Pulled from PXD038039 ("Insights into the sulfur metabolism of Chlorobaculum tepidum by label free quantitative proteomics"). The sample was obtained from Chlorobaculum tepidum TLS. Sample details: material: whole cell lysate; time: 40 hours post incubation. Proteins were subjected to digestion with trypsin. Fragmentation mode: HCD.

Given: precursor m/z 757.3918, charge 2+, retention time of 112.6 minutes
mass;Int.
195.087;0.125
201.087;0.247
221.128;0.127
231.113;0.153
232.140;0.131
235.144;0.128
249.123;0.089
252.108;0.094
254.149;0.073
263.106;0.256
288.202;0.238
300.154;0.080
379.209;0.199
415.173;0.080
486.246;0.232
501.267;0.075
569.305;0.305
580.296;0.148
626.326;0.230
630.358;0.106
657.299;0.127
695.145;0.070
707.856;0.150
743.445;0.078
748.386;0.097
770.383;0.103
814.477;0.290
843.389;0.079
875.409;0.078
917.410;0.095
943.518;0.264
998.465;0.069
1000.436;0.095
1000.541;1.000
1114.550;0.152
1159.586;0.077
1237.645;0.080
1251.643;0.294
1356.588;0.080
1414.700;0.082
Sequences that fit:
1. VYGGHGEALNVELR (prob. 99%)
PTMs: none | Chemical formula: C66H104N20O21 | Precursor mass error: +0.4 ppm | Bond coverage: 10 of 13 | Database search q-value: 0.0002 | Source protein: Aspartate-semialdehyde dehydrogenase (asd, Q8KB62) | Location: 241-254 | Organism: Chlorobaculum tepidum | Measured neutral mass: 1512.769 Da
Peak assignments:
ion	m/z
internal GH	195.087
internal EA	201.087
a2+	235.144
internal GGH	252.108
y2+	288.202
internal YGGH	415.173
y10++	569.305
y12++	626.326
y5+	630.358
y13++	707.856
y6+	743.445
parent-H2O++	748.386
y7+	814.477
y8+	943.518
b10+	998.465
y9+	1000.541
y12+	1251.643
y13+	1414.700